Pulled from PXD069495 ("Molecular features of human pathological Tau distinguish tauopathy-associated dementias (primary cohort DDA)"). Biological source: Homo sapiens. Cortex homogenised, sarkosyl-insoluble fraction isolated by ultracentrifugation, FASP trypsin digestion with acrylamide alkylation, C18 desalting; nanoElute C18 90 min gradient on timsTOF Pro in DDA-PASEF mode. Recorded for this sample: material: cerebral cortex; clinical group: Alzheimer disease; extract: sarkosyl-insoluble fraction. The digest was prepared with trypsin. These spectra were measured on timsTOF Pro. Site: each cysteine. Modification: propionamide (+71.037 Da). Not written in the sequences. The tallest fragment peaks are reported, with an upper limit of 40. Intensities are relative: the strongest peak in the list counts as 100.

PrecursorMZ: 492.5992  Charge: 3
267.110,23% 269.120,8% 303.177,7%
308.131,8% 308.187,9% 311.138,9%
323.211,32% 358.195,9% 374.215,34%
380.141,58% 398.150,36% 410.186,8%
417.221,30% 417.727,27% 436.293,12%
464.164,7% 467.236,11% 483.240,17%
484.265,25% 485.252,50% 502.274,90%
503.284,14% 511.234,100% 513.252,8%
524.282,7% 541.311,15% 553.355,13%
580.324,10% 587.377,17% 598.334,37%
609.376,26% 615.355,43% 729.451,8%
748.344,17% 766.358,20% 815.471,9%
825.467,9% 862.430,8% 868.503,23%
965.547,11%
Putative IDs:
  HEMLPAS[Dehydrated]LIQAQR | 55%
Precursor neutral mass: 1474.776 Da
Fragment ions: 267.110: b2 | 303.177: y2 | 308.187: y5++ | 374.215: y3 | 380.141: b3-H2O | 398.150: b3 | 483.240: a4 | 484.265: y4-H2O | 485.252: y4-NH3 | 502.274: y4 | 511.234: b4 | 598.334: y5-NH3 | 615.355: y5 | 748.344: b7 | 868.503: y8 | 965.547: y9